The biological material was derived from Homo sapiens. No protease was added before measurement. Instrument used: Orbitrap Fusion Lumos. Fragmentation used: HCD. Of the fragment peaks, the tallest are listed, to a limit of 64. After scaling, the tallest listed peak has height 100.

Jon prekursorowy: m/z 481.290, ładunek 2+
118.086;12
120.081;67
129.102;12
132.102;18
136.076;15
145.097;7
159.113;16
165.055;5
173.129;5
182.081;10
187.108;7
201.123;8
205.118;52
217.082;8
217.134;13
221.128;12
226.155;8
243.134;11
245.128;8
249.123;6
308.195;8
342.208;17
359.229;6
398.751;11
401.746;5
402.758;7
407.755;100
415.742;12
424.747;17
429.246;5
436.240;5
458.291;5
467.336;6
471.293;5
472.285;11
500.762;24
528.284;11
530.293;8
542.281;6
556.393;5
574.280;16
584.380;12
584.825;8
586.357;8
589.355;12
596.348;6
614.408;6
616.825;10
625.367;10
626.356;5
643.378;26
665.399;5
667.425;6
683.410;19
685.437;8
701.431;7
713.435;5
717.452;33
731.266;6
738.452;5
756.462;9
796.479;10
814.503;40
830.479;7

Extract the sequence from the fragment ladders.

The precursor appears at m/z 481.290 with charge 2+; its neutral mass is 960.565 Da.

y series (read from the C-terminus; start 19.018, water plus a proton):
y1 132.102: +113.084 = L/I
y ion 589.355: +457.253 = a gap, left open
y ion 717.452: +128.097 = K
y ion 814.503: +97.051 = P
Difference between MH+ and the last y ion: 147.07 = F

b ions in order from the N-terminus, measured from a proton (1.007):
b2 245.128: +244.121 = maybe F + P, or L/I + M; order not shown
b ion 614.408: +369.280 = a gap, left open
b ion 701.431: +87.023 = S
b ion 830.479: +129.048 = E
End of the b ladder to MH+ - H2O: 113.08 = L/I

Given the precursor mass, the b ion at 614.408 and the y ion at 589.355 break bonds that are 241.18 apart: maybe K + L/I; order not shown

That gives FPK[241.18 Da]SEL; these steps do not settle the rest. Leu and Ile weigh the same, so both are written L.

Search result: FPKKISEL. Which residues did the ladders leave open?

- KI: calculated 241.179, observed 241.18
Whole peptide: calculated 960.564 Da, measured 960.565.

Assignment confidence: 0.99
Peaks accounted for: 132.102: y1; 589.355: y5; 717.452: y6; 359.229: y6++; 814.503: y7; 407.755: y7++; 245.128: b2; 614.408: b5; 701.431: b6; 830.479: b7; 415.742: b7++; 243.134: y2-H2O; 398.751: y7-H2O++; 217.134: a2; 472.285: prec-H2O++; 173.129: int IS-CO; 201.123: int IS; 217.082: int SE; 226.155: int PK; 467.336: int PKKI; 683.410: int PKKISE; 120.081: immonium F